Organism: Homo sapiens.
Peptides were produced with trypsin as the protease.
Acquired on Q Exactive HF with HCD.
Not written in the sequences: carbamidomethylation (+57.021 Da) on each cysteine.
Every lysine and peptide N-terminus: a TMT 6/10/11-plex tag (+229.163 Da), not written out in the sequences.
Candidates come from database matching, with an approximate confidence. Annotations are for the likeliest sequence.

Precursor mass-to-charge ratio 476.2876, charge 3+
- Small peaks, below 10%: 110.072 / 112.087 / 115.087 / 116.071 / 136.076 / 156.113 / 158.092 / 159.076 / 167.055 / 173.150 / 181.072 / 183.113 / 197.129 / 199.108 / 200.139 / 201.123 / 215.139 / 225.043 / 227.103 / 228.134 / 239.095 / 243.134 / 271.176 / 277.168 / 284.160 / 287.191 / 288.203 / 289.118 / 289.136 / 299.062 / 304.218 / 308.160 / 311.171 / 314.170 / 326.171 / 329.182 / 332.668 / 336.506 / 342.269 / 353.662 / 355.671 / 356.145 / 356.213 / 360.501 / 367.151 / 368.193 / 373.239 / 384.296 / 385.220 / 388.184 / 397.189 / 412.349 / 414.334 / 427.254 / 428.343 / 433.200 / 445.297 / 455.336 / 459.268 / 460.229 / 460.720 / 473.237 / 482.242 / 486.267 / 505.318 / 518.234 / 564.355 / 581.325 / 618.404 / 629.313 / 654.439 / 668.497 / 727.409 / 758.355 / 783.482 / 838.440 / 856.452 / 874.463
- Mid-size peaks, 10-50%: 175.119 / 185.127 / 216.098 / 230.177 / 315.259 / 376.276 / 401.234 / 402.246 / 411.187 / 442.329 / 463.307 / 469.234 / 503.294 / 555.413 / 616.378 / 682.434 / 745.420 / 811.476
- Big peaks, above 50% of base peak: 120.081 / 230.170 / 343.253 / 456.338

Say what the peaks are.
imm R-NH3 at 112.087; y1-NH3+ at 158.092; y1+ at 175.119; internal IT-H2O at 197.129; internal PE-CO at 199.108; internal NL-CO at 200.139; internal IT at 215.139; internal TN at 216.098; internal PE at 227.103; internal NL at 228.134; whole tag at 230.170; internal EI at 243.134; y2-NH3+ at 271.176; y2+ at 288.203; internal ITN-H2O at 311.171; a1+ at 315.259; internal ITN at 329.182; b1+ at 343.253; internal PEE at 356.145; y3-NH3+ at 385.220; y3+ at 402.246; a2+ at 428.343; b2+ at 456.338; y4+ at 503.294; y5+ at 616.378; a4+ at 654.439; b4+ at 682.434; y6-H2O+ at 727.409; y6+ at 745.420; a5+ at 783.482; b5+ at 811.476; y7-H2O+ at 856.452; y7+ at 874.463

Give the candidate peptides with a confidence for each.
#1 ILPEEITNLR - almost certain, 99%

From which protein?
Leucine-rich repeat-containing protein 40 (LRRC40, Q9H9A6), residues 142 to 151.

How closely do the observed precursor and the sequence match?
The m/z should be 476.2871 in theory, so the error is +1.1 ppm.